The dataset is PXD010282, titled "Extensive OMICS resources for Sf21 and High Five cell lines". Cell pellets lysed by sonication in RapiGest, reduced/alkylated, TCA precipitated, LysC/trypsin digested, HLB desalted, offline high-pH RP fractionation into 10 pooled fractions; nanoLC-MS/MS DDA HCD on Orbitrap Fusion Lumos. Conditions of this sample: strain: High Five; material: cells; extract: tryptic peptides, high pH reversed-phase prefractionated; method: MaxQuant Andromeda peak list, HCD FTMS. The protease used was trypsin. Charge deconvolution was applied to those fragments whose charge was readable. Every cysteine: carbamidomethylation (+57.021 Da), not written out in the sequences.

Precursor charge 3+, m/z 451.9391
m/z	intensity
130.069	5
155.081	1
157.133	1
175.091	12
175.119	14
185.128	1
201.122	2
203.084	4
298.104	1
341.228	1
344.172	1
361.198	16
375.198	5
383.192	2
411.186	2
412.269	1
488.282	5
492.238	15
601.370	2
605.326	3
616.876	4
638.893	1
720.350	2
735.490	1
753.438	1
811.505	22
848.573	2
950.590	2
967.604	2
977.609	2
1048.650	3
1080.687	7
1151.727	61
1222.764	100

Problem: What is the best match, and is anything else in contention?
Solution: MAALRPLLLAER (confident)

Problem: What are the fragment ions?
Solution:
157.133  AL-CO internal
175.091  a2
175.119  y1
185.128  AL internal
203.084  b2
341.228  ALR internal
375.198  y3
412.269  AALR internal
488.282  y4
601.370  y5
753.438  b7
811.505  y7
967.604  y8
1080.687  y9
1151.727  y10
1222.764  y11

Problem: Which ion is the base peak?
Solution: m/z 1222.764 is due to y11, that is, the last 11 residues (AALRPLLLAER), charge 1+.

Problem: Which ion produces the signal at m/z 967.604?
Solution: m/z 967.604 = y8; the last 8 residues (RPLLLAER), charge 1+.